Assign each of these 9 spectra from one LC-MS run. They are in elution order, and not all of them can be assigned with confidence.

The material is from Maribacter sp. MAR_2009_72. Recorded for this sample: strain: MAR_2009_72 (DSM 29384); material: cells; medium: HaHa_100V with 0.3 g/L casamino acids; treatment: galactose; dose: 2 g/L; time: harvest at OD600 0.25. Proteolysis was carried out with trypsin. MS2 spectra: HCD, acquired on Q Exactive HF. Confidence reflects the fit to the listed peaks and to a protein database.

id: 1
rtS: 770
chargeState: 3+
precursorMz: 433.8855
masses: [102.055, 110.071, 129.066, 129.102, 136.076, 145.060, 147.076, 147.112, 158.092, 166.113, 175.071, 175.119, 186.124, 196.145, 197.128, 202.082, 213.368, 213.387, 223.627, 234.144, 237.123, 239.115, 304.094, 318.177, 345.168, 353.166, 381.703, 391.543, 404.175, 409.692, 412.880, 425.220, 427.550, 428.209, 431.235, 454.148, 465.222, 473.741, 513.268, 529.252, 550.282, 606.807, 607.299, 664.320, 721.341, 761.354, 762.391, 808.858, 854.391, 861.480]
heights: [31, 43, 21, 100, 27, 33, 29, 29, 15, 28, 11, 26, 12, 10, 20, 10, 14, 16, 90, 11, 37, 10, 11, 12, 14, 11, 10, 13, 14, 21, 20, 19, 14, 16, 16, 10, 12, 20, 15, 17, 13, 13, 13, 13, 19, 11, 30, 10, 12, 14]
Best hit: SSTYVSKEEAAK
P(correct): 0.75
Alternative assignments: other - 0.25
Neutral mass: 1298.635 Da
Marked peaks: imm. E at 102.055, y1-H2O+ at 129.102, imm. Y at 136.076, a2+ at 147.076, y1+ at 147.112, b2+ at 175.071, y7++ at 381.703, prec-NH3+++ at 428.209, y8++ at 431.235, y11++ at 606.807, y7+ at 762.391

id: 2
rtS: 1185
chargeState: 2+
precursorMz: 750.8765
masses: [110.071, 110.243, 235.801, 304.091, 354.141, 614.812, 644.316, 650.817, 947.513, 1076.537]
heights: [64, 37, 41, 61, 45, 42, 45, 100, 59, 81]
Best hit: SISHELSHTAYQK
P(correct): 0.85
Alternative assignments: other - 0.15
Monoisotopic mass: 1499.7369 Da | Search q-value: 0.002 | Neutral mass: 1499.738 Da
Marked peaks: imm. H at 110.071, int SHE at 354.141, y11++ at 650.817, y8+ at 947.513, y9+ at 1076.537

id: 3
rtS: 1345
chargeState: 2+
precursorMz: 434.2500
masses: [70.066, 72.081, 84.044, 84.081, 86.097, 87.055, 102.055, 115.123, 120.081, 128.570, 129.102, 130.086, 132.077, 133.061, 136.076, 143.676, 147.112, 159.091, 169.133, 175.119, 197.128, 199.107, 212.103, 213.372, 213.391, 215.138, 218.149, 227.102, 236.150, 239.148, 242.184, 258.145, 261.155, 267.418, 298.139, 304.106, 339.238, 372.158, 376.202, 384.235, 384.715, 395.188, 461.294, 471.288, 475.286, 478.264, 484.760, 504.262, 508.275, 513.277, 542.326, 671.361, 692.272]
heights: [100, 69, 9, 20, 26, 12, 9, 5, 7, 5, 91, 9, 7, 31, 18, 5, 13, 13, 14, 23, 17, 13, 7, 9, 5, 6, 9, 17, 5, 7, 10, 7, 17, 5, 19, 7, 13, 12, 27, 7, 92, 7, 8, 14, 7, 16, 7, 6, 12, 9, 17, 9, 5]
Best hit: VPEAPIKN
P(correct): 0.60
Alternative assignments: VPEAPLKN - 0.25; other - 0.15
Neutral mass: 866.485 Da
Marked peaks for the first candidate: imm. P at 70.066, imm. V at 72.081, imm. E-H2O at 84.044, imm. K-NH3 at 84.081, imm. L/I at 86.097, imm. N at 87.055, imm. E at 102.055, y1+ at 133.061, a2+ at 169.133, b2+ at 197.128, int PE-CO at 199.107, int PE at 227.102, y4++ at 236.150, int IK at 242.184, y2+ at 261.155, int PEA at 298.139, int PIK at 339.238, y7-NH3++ at 376.202, y7++ at 384.715, y4+ at 471.288, int PEAPI at 508.275, y5+ at 542.326, y6+ at 671.361

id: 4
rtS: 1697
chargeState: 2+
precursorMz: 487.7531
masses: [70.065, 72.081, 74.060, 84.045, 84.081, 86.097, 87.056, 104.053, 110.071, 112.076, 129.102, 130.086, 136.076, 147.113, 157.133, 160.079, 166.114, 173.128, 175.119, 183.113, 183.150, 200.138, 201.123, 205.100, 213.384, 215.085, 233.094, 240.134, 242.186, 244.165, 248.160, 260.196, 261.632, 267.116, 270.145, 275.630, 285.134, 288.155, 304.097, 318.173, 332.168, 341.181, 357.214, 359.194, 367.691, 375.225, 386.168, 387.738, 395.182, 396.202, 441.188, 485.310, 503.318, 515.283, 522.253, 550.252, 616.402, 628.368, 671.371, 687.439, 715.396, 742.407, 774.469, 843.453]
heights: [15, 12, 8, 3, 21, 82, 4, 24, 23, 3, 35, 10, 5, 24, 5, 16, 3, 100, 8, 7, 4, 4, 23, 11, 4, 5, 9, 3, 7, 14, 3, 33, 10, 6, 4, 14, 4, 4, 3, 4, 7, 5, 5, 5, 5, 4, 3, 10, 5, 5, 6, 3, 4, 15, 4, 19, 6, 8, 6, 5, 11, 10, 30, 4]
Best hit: MTAADQLPK
P(correct): 0.90
Monoisotopic mass: 973.4903 Da | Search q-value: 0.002 | Neutral mass: 973.492 Da
Marked peaks: imm. P at 70.065, imm. T at 74.060, imm. Q-NH3 at 84.045, imm. K-NH3 at 84.081, imm. L/I at 86.097, imm. M at 104.053, y1-H2O+ at 129.102, y1-NH3+ at 130.086, y1+ at 147.113, a2+ at 205.100, b2-H2O+ at 215.085, b2+ at 233.094, y2+ at 244.165, int AADQ at 386.168, y4+ at 485.310, y6+ at 671.371, y7+ at 742.407, y8+ at 843.453

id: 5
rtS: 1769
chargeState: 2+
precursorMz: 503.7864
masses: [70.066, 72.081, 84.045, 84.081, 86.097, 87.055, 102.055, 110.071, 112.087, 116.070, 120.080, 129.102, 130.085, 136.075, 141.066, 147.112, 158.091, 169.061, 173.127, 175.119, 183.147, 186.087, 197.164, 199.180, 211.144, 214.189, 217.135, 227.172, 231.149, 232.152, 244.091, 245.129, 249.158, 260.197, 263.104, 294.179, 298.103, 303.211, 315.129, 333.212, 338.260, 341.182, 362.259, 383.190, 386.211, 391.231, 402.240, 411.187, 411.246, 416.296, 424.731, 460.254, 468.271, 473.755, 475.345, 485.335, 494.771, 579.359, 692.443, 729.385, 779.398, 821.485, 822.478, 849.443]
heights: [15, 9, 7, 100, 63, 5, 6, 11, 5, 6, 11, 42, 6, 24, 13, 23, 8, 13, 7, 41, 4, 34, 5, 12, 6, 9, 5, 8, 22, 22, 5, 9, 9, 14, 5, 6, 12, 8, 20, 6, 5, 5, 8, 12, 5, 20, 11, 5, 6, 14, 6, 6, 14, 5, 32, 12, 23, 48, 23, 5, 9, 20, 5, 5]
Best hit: EANLYKLR
P(correct): 0.65
Alternative assignments: other - 0.35
Neutral mass: 1005.558 Da
Marked peaks: imm. E-H2O at 84.045, imm. K-NH3 at 84.081, imm. L/I at 86.097, imm. N at 87.055, a1+ at 102.055, imm. R-NH3 at 112.087, imm. Y at 136.075, y1-NH3+ at 158.091, y1+ at 175.119, b3-NH3+ at 298.103, b3+ at 315.129, b4-NH3+ at 411.187, y3+ at 416.296, y4+ at 579.359, y5+ at 692.443

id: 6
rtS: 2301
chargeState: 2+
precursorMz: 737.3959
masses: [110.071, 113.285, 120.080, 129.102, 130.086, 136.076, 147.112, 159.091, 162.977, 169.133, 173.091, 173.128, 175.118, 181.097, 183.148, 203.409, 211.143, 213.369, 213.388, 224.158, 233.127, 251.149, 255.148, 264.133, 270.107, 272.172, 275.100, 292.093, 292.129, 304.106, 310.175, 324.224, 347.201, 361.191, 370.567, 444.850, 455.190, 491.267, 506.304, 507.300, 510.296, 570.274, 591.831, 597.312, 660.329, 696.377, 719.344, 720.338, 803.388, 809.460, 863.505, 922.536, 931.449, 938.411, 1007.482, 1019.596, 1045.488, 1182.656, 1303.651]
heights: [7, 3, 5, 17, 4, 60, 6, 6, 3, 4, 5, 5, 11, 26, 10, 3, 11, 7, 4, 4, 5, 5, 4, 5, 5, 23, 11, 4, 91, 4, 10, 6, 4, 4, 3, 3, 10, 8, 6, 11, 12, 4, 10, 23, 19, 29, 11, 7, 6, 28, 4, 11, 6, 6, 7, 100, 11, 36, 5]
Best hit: not identified
Neutral mass: 1472.777 Da

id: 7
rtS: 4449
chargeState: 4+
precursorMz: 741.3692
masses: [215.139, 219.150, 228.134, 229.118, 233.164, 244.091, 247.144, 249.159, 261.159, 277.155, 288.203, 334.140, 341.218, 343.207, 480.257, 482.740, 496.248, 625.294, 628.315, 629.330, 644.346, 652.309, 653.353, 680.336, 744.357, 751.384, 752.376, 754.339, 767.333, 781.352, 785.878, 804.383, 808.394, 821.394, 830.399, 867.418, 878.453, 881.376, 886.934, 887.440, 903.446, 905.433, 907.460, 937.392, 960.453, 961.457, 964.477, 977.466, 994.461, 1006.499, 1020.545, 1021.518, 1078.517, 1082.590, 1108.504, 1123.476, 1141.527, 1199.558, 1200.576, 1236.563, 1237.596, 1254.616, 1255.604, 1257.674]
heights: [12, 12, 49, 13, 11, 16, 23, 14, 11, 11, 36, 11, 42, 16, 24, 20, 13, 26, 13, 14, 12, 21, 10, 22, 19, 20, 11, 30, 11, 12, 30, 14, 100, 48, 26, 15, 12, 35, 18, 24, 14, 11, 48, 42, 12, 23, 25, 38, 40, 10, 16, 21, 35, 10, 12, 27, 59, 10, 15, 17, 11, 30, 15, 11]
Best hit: NDRETKYSTYITVQNELVGAYNDLR
P(correct): 0.90
Monoisotopic mass: 2961.4468 Da | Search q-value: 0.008 | Neutral mass: 2961.448 Da
Marked peaks: int VGA at 228.134, y2+ at 288.203, int LVGA at 341.218, y5+ at 680.336, b6+ at 744.357, y6+ at 751.384, y7+ at 808.394, y8+ at 907.460, b8+ at 994.461, y9+ at 1020.545

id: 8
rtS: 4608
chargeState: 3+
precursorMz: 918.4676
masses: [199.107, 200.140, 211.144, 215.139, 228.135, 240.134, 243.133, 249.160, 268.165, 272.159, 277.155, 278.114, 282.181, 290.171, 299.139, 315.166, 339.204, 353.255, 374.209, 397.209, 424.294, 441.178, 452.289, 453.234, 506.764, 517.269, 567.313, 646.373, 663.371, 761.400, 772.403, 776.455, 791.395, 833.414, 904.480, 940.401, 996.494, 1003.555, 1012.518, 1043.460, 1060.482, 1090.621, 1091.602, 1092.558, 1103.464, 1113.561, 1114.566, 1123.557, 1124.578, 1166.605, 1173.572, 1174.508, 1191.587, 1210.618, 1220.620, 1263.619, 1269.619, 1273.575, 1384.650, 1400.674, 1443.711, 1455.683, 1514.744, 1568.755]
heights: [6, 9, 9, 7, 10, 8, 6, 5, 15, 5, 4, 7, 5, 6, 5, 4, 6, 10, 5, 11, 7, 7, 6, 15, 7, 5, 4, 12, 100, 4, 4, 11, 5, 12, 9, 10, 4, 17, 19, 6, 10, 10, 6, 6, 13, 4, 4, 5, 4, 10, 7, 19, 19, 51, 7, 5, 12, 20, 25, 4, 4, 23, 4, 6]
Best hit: YLEKEQIVYYNVPTPMTELFFK via the M+1 peak
P(correct): 0.90
Monoisotopic mass: 2751.3870 Da | Neutral mass: 2752.381 Da (M+1 peak)
Marked peaks: a2+ at 249.160, b2+ at 277.155, int YYN at 441.178, y8++ at 506.764, b4-NH3+ at 517.269, b6+ at 791.395, b7+ at 904.480, b8+ at 1003.555, y8+ at 1012.518, y9+ at 1113.561, y9+ iso1 at 1114.566, b9+ at 1166.605, y10+ at 1210.618, b11+ at 1443.711

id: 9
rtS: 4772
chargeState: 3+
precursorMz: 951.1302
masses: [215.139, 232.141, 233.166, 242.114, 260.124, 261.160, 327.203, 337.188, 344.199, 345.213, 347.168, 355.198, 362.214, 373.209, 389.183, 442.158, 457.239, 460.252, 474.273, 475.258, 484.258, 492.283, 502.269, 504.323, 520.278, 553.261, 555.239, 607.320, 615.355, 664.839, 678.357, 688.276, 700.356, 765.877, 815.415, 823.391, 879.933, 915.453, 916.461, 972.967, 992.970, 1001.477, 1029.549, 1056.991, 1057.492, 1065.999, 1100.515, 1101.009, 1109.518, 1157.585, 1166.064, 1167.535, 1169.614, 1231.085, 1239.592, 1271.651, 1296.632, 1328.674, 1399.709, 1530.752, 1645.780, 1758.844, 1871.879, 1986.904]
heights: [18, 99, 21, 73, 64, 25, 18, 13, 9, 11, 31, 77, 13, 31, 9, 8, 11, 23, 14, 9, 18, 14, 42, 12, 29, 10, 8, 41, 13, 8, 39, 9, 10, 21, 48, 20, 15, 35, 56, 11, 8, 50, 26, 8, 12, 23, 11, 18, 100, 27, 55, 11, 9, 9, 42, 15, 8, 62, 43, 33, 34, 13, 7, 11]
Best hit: SATLFISEGDALDMAGNQLTHAFIDGR via the M+1 peak
P(correct): 0.90
Monoisotopic mass: 2849.3654 Da | Neutral mass: 2850.369 Da (M+1 peak)
Marked peaks: int TL at 215.139, y2+ at 232.141, int LF-CO at 233.166, b3-H2O+ at 242.114, b3+ at 260.124, int LF at 261.160, a4+ at 345.213, y3+ at 347.168, b4-H2O+ at 355.198, b4+ at 373.209, int NQLT at 457.239, y4+ at 460.252, a5+ at 492.283, b5-H2O+ at 502.269, b5+ at 520.278, y5+ at 607.320, b6-H2O+ at 615.355, y12++ at 664.839, y6+ at 678.357, y13++ at 700.356, y14++ at 765.877, y7+ at 815.415, y15++ at 823.391, y16++ at 879.933, y17++ at 915.453, y8+ at 916.461, y18++ at 972.967, y19-NH3++ at 992.970, y19++ at 1001.477, y9+ at 1029.549, y20-H2O++ at 1056.991, y20-NH3++ at 1057.492, y20++ at 1065.999, y21-H2O++ at 1100.515, y21-NH3++ at 1101.009, y21++ at 1109.518, y22++ at 1166.064, y23-NH3++ at 1231.085, y23++ at 1239.592, y11+ at 1271.651, y12+ at 1328.674, y13+ at 1399.709, y14+ at 1530.752, y15+ at 1645.780